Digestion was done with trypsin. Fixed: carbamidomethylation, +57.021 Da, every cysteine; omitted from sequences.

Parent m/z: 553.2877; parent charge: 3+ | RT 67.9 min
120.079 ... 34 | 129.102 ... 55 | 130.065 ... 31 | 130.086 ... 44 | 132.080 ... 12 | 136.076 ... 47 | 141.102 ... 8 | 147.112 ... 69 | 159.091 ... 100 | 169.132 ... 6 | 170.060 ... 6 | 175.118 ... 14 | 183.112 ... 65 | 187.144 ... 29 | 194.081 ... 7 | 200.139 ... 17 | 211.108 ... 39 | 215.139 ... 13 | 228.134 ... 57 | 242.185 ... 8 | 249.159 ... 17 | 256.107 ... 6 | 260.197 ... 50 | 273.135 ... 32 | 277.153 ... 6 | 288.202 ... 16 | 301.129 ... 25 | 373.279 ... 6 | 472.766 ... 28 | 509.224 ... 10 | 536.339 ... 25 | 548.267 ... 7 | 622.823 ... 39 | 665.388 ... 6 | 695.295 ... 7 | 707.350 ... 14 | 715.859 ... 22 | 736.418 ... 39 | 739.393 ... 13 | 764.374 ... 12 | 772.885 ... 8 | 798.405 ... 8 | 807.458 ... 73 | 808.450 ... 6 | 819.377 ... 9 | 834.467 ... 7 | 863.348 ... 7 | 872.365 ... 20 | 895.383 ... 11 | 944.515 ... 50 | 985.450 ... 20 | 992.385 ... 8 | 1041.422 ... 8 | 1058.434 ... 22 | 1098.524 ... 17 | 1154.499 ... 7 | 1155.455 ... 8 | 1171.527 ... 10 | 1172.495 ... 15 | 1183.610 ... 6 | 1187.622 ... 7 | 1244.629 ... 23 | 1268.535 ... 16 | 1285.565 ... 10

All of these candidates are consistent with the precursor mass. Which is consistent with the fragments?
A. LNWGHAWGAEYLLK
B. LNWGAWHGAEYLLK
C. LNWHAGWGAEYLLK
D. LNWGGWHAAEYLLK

It's D: LNWGGWHAAEYLLK. Counting the matched b and y ions gives 14 for A, 14 for B, 13 for C and 17 for D.

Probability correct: 0.99
Peak assignments:
W immonium	159.09
y7	807.46
y1	147.11
b2	228.13
y1-H2O	129.10
y2	260.20
y8	944.52
Y immonium	136.08
y1-NH3	130.09
y11 2+	622.82
y6	736.42
b2-NH3	211.11
NW-CO internal	273.14
y3 2+	187.14
y8 2+	472.77
y4	536.34
NW internal	301.13
y11	1244.63
y12 2+	715.86
YL-CO internal	249.16
a2	200.14
b11-NH3	1268.54
y12-NH3 2+	707.35
y13-NH3 2+	764.37
b11	1285.57
y13 2+	772.89
y2-H2O	242.19
y10	1187.62
y5	665.39
YL internal	277.15
y3	373.28